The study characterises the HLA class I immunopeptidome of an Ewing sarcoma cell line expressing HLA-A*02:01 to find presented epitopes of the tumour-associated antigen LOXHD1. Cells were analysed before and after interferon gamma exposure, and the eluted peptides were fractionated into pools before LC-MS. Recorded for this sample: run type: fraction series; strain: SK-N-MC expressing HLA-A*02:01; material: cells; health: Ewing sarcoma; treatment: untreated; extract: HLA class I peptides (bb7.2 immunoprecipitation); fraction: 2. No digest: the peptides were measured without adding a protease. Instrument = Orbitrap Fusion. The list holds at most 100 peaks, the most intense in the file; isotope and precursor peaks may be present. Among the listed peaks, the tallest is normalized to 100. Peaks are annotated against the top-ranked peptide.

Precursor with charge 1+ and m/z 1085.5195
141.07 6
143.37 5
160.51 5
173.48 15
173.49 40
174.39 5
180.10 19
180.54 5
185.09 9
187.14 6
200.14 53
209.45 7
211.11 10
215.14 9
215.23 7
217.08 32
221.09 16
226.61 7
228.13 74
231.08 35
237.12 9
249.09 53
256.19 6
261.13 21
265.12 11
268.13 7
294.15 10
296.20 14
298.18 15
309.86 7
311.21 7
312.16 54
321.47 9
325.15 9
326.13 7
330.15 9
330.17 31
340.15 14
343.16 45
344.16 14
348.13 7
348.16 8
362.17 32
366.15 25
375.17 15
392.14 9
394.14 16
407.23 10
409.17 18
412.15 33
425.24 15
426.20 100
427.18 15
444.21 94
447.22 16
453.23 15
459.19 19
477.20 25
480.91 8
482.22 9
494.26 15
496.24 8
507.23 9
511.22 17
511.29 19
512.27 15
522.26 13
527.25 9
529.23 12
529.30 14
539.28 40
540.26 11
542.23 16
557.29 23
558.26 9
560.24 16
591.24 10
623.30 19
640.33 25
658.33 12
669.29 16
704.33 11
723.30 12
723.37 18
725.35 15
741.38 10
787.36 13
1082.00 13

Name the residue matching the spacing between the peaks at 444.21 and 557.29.
The interval measures 113.08 and matches leucine or isoleucine (L/I), residue mass 113.08.

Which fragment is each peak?
529.23,y4
228.13,b2
343.16,b3
444.21,b4
557.29,b5
704.33,b6
511.22,y4-H2O
725.35,y6-H2O
426.20,b4-H2O
427.18,b4-NH3
539.28,b5-H2O
540.26,b5-NH3
640.33,b6-CH4SO
741.38,b7-CH4SO
787.36,b7-H2O
200.14,a2
529.30,a5
312.16,internal LDT-H2O
330.17,internal LDT
344.16,internal TLM(ox)-H2O
362.17,internal TLM(ox)
394.14,internal M(ox)TY-H2O
412.15,internal M(ox)TY
477.20,internal DTLM(ox)

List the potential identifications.
NLDTLM(ox)TYV (99%)